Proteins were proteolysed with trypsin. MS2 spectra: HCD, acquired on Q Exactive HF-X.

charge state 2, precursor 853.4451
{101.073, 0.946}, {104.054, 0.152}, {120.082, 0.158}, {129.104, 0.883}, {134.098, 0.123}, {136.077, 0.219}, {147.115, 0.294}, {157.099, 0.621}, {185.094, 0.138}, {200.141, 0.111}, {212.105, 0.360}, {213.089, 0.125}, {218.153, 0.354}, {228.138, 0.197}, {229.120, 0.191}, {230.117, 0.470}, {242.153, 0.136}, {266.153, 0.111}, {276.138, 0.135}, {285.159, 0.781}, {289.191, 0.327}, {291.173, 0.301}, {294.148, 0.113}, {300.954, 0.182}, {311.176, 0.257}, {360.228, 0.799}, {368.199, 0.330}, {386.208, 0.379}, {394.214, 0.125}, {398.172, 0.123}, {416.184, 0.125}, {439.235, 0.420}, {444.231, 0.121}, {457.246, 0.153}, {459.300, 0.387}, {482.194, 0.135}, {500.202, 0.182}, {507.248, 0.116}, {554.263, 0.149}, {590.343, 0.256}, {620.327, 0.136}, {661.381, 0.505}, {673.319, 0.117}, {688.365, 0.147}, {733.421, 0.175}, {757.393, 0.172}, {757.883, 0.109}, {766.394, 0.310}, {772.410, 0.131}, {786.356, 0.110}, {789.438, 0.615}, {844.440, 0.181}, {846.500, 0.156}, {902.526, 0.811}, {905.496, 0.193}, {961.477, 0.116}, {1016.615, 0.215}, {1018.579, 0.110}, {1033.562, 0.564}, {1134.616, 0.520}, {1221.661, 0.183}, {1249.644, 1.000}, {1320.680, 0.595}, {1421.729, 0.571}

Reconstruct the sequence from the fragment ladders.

Charge 2+ and m/z 853.4451 put the neutral mass of the precursor at 1704.876 Da.

y series, read from the C-terminus, starting from water plus a proton (19.018):
y1 147.115: +128.097 = K
y2 218.153: +71.038 = A
y3 289.191: +71.038 = A
y4 360.228: +71.037 = A
y5 459.300: +99.072 = V
y6 590.343: +131.043 = M
y7 661.381: +71.038 = A
y8 789.438: +128.057 = Q
y9 902.526: +113.088 = L/I
y10 1033.562: +131.036 = M
y11 1134.616: +101.054 = T
y12 1249.644: +115.028 = D
y13 1320.680: +71.036 = A
y14 1421.729: +101.049 = T
The whole peptide (MH+) lies 284.15 above the last y ion, matching a gap that fits Q + R (order open)

Stepping through the b ions from the N-terminus, beginning from a proton (1.007):
b? 157.099: +156.092 = a gap that fits R, or G + V (order open)
b? 285.159: +128.060 = Q
b? 386.208: +101.049 = T
b? 457.246: +71.038 = A
b? 673.319: +216.073 = a gap that fits D + T, or E + S (order open)

These steps get as far as (156.092 Da)QTADTMLQAMVAAAK, leaving the gaps open. L = Leu or Ile.

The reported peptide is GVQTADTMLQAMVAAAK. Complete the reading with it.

156.092 Da is GV, whose residues add up to 156.090.
Peptide mass: 1704.854 Da (calculated).

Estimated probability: 0.99
Labelled peaks:
y1	147.115
y2	218.153
y3	289.191
y4	360.228
y5	459.300
y6	590.343
y7	661.381
y8	789.438
y9	902.526
y10	1033.562
y11	1134.616
y12	1249.644
y13	1320.680
y14	1421.729
b2	157.099
b3	285.159
b4	386.208
b5	457.246
b7	673.319
y2-H2O	200.141
y8-NH3	772.410
y15-H2O²⁺	766.394
b4-H2O	368.199
b5-H2O	439.235
b6-H2O	554.263
b8-H2O	786.356
a2	129.104
precursor-H2O²⁺	844.440
internal-QT-H2O	212.105
internal-VQ	228.138
internal-QT	230.117
internal-LQ	242.153
internal-QTAD	416.184
internal-MLQA	444.231
imm Q	101.073
imm M	104.054